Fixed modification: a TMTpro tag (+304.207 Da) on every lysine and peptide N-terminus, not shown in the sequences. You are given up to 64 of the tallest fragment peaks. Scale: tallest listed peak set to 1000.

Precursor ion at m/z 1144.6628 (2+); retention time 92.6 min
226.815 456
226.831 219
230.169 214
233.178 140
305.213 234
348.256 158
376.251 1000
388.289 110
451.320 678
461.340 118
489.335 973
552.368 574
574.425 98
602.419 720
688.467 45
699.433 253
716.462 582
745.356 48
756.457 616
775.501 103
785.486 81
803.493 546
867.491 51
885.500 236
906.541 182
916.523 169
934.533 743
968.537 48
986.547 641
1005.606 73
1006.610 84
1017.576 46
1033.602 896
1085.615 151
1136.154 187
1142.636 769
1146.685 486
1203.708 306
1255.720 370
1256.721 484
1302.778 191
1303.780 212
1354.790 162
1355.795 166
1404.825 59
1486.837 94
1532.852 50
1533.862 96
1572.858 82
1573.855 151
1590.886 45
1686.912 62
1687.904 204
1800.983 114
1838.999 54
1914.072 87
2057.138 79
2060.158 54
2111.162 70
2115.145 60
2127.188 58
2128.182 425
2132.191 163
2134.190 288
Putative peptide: ALLNSMVIGVTEGFTK (very strong)
Modifications: only the fixed ones; Calculated mass: 2287.3107 Da; Explained intensity: 81%; Measured neutral mass: 2287.311 Da
Ions assigned:
226.815 456 "?"
226.831 219 "?"
230.169 214 "?"
233.178 140 "?"
305.213 234 "intact tag"
348.256 158 "a1"
376.251 1000 "b1"
388.289 110 "?"
451.320 678 "y1"
461.340 118 "a2"
489.335 973 "b2"
552.368 574 "y2"
574.425 98 "a3"
602.419 720 "b3"
688.467 45 "a4"
699.433 253 "y3"
716.462 582 "b4"
745.356 48 "?"
756.457 616 "y4"
775.501 103 "a5"
785.486 81 "b5-H2O"
803.493 546 "b5"
867.491 51 "y5-H2O"
885.500 236 "y5"
906.541 182 "a6"
916.523 169 "b6-H2O"
934.533 743 "b6"
968.537 48 "y6-H2O"
986.547 641 "y6"
1005.606 73 "a7"
1006.610 84 "a7 13C"
1017.576 46 "?"
1033.602 896 "b7"
1085.615 151 "y7"
1136.154 187 "prec-NH3(2+)"
1142.636 769 "y8"
1146.685 486 "b8"
1203.708 306 "b9"
1255.720 370 "y9"
1256.721 484 "y9 13C"
1302.778 191 "b10"
1303.780 212 "b10 13C"
1354.790 162 "y10"
1355.795 166 "y10 13C"
1404.825 59 "?"
1486.837 94 "?"
1532.852 50 "?"
1533.862 96 "?"
1572.858 82 "y12"
1573.855 151 "y12 13C"
1590.886 45 "?"
1686.912 62 "y13"
1687.904 204 "?"
1800.983 114 "?"
1838.999 54 "?"
1914.072 87 "?"
2057.138 79 "?"
2060.158 54 "?"
2111.162 70 "?"
2115.145 60 "?"
2127.188 58 "?"
2128.182 425 "?"
2132.191 163 "?"
2134.190 288 "?"

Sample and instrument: Peptides were generated by digestion with trypsin. The instrument used was Orbitrap Fusion Lumos.